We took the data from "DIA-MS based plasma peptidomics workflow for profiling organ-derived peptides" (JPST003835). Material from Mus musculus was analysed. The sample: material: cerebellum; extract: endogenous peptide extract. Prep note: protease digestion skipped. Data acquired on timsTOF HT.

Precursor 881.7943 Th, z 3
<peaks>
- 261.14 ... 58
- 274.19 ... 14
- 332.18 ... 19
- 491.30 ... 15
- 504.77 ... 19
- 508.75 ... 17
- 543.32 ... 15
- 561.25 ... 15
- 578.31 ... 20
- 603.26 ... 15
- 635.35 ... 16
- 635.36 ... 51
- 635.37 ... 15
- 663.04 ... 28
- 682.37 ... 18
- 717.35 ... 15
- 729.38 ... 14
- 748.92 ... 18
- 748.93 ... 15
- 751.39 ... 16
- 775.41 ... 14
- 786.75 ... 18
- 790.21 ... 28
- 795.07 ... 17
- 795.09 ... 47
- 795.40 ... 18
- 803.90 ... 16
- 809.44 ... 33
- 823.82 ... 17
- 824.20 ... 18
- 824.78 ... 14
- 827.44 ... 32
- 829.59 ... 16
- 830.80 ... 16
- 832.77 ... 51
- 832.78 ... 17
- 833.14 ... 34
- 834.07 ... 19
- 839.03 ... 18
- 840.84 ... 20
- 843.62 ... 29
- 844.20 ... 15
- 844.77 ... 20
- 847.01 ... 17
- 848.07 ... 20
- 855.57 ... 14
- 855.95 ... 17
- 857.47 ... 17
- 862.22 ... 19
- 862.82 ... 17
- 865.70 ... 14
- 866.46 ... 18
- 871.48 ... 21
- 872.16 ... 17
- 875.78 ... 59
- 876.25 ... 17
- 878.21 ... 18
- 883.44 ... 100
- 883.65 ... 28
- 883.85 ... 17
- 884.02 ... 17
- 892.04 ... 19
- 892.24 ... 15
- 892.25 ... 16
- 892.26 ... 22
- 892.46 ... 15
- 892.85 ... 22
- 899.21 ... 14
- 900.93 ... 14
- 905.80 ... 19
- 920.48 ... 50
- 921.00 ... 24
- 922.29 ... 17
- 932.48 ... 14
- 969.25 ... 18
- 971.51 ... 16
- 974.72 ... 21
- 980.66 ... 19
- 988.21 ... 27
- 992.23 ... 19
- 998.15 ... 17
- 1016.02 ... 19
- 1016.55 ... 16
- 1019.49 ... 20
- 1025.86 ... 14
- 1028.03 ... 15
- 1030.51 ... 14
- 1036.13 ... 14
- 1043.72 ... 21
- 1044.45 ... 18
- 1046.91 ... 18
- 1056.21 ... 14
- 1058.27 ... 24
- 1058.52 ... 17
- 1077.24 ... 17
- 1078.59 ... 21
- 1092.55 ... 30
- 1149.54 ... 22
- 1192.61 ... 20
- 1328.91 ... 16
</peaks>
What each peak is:
* 261.14 = y2 +LE
* 332.18 = y3 +A
* 1016.02 = y19^2
* 504.77 = b9^2
* 578.31 = b10^2 +F
* 855.95 = b16^2
* 920.48 = b17^2 +E
* 1028.03 = b19^2 +TN
* 1092.55 = b20^2 +E
* 508.75 = y9-H2O^2
* 1019.49 = b19-NH3^2
* 875.78 = parent-H2O^3
Best candidate: (ac)-VEADRPGKLFIGGLNTETNEKALE (90%)
Molecular formula: C115H187N31O40
Explained intensity: 16%
Neutral mass: 2642.361 Da